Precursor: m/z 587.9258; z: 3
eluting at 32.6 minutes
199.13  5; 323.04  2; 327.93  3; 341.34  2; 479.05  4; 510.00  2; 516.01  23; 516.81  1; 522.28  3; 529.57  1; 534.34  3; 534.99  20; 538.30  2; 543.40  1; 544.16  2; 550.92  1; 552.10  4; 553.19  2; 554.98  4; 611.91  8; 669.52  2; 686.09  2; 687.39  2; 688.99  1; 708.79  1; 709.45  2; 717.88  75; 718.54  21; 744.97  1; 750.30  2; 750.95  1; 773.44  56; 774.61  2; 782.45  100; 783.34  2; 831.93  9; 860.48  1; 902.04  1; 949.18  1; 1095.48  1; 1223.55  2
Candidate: VVEPDM(ox)SAGFC(cam)PDH(cam)K
Conf.: medium
Annotated peaks: 782.45 (y13^2) | 717.88 (y12^2) | 773.44 (y13-18^2) | 516.01 (y13-18^3 or b10-18^2) | 831.93 (y14^2) | 611.91 (y10^2) | 199.13 (b2) | 554.98 (y14^3) | 479.05 (y12^3) | 687.39 (b6)

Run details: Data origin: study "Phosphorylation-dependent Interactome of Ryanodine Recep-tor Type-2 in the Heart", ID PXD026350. Sample organism: Mus musculus. Experimental condition: material: heart ventricle lysate. Digestion of the proteins employed trypsin. For these measurements the instrument was LTQ Orbitrap Discovery and fragmentation was done by CID. Expect fragment mass errors of up to 0.5 m/z.